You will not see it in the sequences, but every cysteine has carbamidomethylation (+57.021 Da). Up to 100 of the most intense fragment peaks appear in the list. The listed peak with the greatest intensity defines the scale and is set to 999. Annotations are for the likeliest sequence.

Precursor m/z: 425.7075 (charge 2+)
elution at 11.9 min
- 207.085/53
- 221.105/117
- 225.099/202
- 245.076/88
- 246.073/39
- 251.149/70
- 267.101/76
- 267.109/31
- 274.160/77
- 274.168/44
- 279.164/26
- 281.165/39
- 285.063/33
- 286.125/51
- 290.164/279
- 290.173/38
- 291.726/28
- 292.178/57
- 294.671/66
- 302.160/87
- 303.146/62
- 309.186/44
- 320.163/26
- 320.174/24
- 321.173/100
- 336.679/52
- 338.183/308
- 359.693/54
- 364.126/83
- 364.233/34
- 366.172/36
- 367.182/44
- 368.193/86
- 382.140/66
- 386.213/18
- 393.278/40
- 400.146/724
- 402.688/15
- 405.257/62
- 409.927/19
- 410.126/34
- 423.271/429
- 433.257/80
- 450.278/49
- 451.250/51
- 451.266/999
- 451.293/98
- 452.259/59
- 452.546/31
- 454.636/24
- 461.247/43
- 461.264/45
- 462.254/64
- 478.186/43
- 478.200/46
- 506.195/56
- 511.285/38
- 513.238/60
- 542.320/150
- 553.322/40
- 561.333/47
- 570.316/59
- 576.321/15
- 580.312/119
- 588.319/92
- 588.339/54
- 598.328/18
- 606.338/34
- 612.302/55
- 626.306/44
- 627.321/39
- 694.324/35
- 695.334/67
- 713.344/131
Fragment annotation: 451.266 [b4], 400.146 [y3], 423.271 [a4], 338.183 [b3], 225.099 [b2], 713.344 [y6], 588.319 [b5], 245.076 [y2-H2O], 433.257 [b4-H2O], 251.149 [int IH], 695.334 [y6-H2O], 294.671 [b5++], 382.140 [y3-H2O], 513.238 [y4], 570.316 [b5-H2O], 207.085 [b2-H2O], 626.306 [y5], 364.233 [int LIH], 267.109 [int HE], 320.174 [b3-H2O]
Proposed peptide: HSLIHED
Estimated confidence: 99%
Mods: none
Calculated monoisotopic mass: 849.3981 Da
Precursor error: +2.8 ppm
Intensity explained: 55%
Cleavages seen: 5 of 6
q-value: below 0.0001
Measured neutral mass: 849.400 Da
Residues whose order the peaks leave open: E6-D7

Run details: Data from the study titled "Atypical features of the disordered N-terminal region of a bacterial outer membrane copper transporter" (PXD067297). Material from Caulobacter vibrioides NA1000 was analysed. Recorded for this sample: strain: NA1000; medium: PYE. Protease used: trypsin. Data were collected on timsTOF Pro.